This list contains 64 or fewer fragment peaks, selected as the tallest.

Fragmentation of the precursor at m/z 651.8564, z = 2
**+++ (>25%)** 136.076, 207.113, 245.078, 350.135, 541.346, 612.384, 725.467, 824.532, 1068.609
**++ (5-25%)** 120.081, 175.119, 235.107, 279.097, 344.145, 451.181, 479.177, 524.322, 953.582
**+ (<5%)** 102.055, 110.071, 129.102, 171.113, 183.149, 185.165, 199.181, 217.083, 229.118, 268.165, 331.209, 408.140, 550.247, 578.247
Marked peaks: {"y7+": 725.467, "y6+": 612.384, "a2+": 207.113, "imm. Y": 136.076, "y5+": 541.346, "y10+": 1068.609, "DE internal": 245.078, "y8+": 824.532, "b3+": 350.135, "y1+": 175.119, "DEV internal": 344.145, "b2+": 235.107, "y9+": 953.582, "YD internal": 279.097, "b4+": 479.177, "a4+": 451.181, "y5-NH3+": 524.322, "YDE internal": 408.140, "EV internal": 229.118, "b5+": 578.247, "imm. E": 102.055, "LG internal": 171.113, "DE-CO internal": 217.083, "y3+": 331.209, "PLG internal": 268.165}
Matches:
* AYDEVLAPLGVR (prob. 99%)
Modified residues: none | Formula: C59H95N15O18 | Theoretical neutral mass: 1301.6980 Da | Precursor error: +0.2 ppm | Matched intensity: 95% | Bonds covered: 8 of 11 | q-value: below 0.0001 | Observed mass: 1301.698 Da | Order not shown by the fragments: A1-Y2, P8-L9, G10-V11

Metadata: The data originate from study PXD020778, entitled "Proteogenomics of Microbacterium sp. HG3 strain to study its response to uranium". The specimen is from Microbacterium sp. Conditions of this sample: strain: HG3. Digestion enzyme: trypsin. The instrument used was Q Exactive HF.